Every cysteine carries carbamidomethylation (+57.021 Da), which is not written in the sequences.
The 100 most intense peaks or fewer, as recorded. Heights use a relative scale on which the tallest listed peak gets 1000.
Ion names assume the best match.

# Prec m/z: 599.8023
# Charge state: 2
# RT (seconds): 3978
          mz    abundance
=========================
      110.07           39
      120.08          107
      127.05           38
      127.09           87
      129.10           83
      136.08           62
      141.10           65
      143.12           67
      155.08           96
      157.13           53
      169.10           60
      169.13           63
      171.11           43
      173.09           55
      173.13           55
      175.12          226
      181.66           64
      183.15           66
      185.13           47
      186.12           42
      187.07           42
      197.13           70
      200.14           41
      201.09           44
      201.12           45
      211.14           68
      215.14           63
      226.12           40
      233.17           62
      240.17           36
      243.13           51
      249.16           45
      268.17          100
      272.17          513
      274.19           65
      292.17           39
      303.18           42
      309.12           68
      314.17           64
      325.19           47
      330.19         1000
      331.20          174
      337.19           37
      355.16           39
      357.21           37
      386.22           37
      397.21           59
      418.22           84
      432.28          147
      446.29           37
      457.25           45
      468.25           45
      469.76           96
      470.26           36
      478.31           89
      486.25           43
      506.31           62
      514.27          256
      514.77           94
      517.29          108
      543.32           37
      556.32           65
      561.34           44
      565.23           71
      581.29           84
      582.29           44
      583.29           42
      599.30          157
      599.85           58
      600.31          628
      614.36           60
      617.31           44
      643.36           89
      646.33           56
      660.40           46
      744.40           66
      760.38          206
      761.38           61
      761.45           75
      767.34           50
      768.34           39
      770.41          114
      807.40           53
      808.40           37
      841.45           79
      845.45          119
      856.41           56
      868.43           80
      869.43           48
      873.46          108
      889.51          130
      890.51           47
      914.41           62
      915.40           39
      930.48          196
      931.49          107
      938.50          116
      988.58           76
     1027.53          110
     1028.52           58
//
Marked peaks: 175.12 y1; 418.22 y3; 517.29 y4; 646.33 y5; 760.38 y6; 873.46 y7; 930.48 y8; 1027.53 y9; 514.27 y9^2; 309.12 b4-NH3; 514.77 y9^2 isotope; 761.38 y6 isotope; 931.49 y8 isotope; 1028.52 y9 isotope
Putative peptide: GNPGLNEVGWR 99%
Mods: none
Molecular formula: C52H79N17O16
Calculated mass: 1197.5891 Da
Mass error: +0.8 ppm
Share of listed intensity explained: 19%
Bonds covered: 8 of 10
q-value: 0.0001
Protein: Bifunctional protein Rv2228c (Rv2228c, P9WLH5)
Residues: 187-197
Taxon: Mycobacterium tuberculosis
Observed mass: 1197.590 Da
Residues the ladder does not order: G1-N2, G9-W10

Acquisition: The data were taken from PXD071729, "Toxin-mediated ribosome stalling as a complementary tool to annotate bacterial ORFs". The sample was sourced from Mycobacterium tuberculosis H37Rv. The proteins had been digested by trypsin. Spectrometer: Orbitrap Eclipse.